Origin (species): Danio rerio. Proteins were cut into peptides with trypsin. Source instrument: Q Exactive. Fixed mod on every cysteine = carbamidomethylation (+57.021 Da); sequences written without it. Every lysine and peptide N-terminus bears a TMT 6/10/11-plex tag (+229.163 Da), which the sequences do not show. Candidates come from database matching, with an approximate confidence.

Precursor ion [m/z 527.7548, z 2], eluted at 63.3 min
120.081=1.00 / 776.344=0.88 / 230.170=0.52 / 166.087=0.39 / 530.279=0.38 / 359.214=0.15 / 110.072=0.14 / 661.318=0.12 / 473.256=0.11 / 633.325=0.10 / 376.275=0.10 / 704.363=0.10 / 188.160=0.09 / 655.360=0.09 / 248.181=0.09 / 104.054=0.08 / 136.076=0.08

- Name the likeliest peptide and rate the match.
    ENGMDIF 0.99

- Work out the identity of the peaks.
  Imm-F = 120.08, b5 = 776.34, tag ion = 230.17, y1 = 166.09, b3 = 530.28, b1 = 359.21, b4 = 661.32, b2 = 473.26, a4 = 633.33, Imm-M = 104.05

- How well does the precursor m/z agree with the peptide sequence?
  With a calculated m/z of 527.7575, the error comes to -5.1 ppm.